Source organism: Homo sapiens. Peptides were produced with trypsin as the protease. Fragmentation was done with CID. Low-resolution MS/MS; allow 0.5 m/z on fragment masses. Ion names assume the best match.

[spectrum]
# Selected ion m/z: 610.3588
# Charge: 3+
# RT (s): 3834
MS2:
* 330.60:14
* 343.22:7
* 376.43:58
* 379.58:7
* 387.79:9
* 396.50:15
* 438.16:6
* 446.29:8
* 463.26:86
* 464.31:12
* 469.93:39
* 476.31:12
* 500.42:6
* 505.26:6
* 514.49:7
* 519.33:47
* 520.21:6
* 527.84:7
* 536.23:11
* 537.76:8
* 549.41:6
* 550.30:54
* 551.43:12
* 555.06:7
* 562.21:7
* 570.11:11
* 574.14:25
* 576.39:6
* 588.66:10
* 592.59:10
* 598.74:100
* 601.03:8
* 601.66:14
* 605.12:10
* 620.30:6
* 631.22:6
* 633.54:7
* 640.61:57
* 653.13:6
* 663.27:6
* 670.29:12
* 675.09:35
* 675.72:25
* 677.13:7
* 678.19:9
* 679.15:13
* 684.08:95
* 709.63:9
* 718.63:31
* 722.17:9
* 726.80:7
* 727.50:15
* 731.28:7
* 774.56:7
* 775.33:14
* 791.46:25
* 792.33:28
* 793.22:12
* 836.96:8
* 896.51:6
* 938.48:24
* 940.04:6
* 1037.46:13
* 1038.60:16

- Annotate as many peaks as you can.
  376.43: y1 +K[TMT6plex] | 463.26: y2 +S | 550.30: y3 +S | 792.33: y5 +NQ | 1038.60: y7 +FV | 726.80: y11^2+ | 476.31: b2 +[TMT6plex]-FV | 791.46: b5 +TTL | 938.48: b6 +F | 469.93: b6^2+ | 1037.46: b7 +V | 519.33: b7^2+ | 640.61: b9^2+ +NQ | 684.08: b10^2+ +S | 727.50: b11^2+ +S | 775.33: y5-17 | 675.09: b10-18^2+ | 549.41: a3 | 464.31: y2 M+1 | 551.43: y3 M+1 | 793.22: y5 M+1

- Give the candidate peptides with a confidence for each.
  [TMT6plex]-FVTTLFVNQSSK[TMT6plex]
Estimated confidence: firm
Other contenders: none

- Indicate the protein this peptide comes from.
  S-adenosylmethionine decarboxylase proenzyme (AMD1, P17707), residues 280 to 291.

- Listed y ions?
  y1, y2, y3, y5, y7 and y11.

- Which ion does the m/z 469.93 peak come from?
  The annotation at m/z 469.93 is b6^2+, which stands for the first 6 residues (FVTTLF), charge 2+.

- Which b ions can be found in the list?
  b2, b5, b6, b7, b9, b10 and b11.